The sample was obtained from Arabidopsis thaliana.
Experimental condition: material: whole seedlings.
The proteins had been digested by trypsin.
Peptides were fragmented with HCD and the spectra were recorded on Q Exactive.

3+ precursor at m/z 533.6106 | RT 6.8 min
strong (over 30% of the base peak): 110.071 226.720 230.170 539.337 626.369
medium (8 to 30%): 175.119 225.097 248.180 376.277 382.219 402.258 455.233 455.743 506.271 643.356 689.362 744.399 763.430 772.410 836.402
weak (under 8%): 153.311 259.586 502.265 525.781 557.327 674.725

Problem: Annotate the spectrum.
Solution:
* 376.277 = y1
* 539.337 = y2
* 626.369 = y3
* 763.430 = y4
* 382.219 = y4++
* 525.781 = y7++
* 402.258 = b2
* 836.402 = b6
* 643.356 = b5-CH4SO
* 689.362 = b5-H2O
* 772.410 = b6-CH4SO
* 225.097 = int HS
* 110.071 = Imm-H
* 230.170 = intact tag

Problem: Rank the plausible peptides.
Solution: (+229.16)-ATM(+15.99)ASEHSYK(+229.16)
Confidence: 99%

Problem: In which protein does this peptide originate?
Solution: Aconitate hydratase 2, mitochondrial (ACO2, Q94A28), residues 96 to 105; it is shared, with other genes numbering 2.

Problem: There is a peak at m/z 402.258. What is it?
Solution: It is b2 at m/z 402.258: the first 2 residues (AT), charge 1+.

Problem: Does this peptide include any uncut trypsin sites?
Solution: Zero missed sites.

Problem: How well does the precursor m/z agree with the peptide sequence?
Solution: The m/z calculates to 533.6131, so the error is -4.8 ppm.